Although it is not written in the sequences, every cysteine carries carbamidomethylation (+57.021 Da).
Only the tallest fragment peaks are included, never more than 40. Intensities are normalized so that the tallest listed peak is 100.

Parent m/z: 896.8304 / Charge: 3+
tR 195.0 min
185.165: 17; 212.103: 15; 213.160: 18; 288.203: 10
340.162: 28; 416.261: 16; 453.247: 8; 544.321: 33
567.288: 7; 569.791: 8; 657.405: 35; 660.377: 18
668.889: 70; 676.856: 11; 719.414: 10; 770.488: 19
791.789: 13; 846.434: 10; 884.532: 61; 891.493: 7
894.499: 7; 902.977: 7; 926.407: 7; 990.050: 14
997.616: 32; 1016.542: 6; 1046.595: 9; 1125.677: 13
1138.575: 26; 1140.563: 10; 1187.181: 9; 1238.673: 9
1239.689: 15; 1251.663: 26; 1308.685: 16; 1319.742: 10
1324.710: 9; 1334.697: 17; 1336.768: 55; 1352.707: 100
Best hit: VLLGERPEEDLTPNQLNLLQQLR
Estimated probability: 99%
Mods: none | Molecular formula: C117H198N34O38 | Calculated mass: 2687.4606 Da | Matched intensity: 88% | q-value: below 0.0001 | Precursor neutral mass: 2687.469 Da | Order not fixed by the main ion series: V1-L2, L3-E8, E9-D10, P13-N14, L22-R23
Fragment assignments: 288.203 y2 +LR, 416.261 y3 +Q, 544.321 y4 +Q, 657.405 y5 +L, 770.488 y6 +L, 884.532 y7 +N, 997.616 y8 +L, 1125.677 y9 +Q, 1336.768 y11 +PN, 668.889 y11++, 719.414 y12++ +T, 1238.673 y21++, 213.160 b2 +VL, 894.499 b8, 1138.575 b10 +ED, 569.791 b10++, 1251.663 b11 +L, 1352.707 b12 +T, 676.856 b12++, 846.434 b15++ +PNQ, 902.977 b16++ +L, 1016.542 b18++ +NL, 1319.742 y11-NH3, 660.377 y11-NH3++, 1334.697 b12-H2O, 185.165 a2, 1324.710 a12, 212.103 internal PN, 340.162 internal PNQ, 453.247 internal PNQL, 567.288 internal PNQLN

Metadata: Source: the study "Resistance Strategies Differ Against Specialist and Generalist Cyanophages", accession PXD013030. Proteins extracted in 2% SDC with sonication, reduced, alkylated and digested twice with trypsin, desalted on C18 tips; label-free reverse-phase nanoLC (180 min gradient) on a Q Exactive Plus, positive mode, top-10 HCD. Recorded for this sample: organism: Synechococcus; treatment: cyanophage infection. Proteolysis: trypsin. Frag. method: HCD.